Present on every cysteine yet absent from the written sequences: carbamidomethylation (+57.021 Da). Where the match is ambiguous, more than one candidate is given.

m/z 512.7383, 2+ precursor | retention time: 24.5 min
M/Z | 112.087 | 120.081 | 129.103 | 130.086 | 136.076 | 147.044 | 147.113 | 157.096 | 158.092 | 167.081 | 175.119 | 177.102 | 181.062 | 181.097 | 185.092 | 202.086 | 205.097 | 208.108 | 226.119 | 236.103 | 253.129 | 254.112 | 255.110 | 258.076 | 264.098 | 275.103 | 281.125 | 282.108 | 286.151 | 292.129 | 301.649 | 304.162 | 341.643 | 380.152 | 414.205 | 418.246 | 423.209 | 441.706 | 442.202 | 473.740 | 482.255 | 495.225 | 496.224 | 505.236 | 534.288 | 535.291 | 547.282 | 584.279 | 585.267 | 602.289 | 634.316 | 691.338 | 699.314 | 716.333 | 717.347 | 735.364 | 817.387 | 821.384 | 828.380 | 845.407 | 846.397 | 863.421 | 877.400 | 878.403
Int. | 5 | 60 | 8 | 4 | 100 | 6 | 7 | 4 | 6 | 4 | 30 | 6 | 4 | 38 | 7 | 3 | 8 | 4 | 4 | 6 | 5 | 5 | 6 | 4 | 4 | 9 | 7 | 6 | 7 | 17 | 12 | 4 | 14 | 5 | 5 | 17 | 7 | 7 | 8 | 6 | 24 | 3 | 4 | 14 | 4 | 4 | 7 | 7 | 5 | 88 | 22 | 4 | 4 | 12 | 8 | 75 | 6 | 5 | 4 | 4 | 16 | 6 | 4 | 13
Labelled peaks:
120.081  imm(F)
129.103  y1-H2O
205.097  b2
147.113  y1
177.102  a2
130.086  y1-NH3
877.400  y9
534.288  y5
Possible peptides: {"FGGNDSSNVK": "90%"}
Modified residues: none; Molecular formula: C42H65N13O17; Precursor mass error: -0.1 ppm; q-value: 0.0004; From protein: Peroxisomal multifunctional enzyme type 2 (101745499, A0A8R2AN00); Organism: Bombyx mori; Order not fixed by the main ion series: G3-D5, S6-V9

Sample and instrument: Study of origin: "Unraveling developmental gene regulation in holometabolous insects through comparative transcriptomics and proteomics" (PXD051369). Species: Bombyx mori. Sample conditions: material: whole animal; time: egg, freshly laid (white); stage: egg. The digest was prepared with trypsin. The peptide ions were fragmented by HCD; the mass spectrometer was Orbitrap Exploris 480.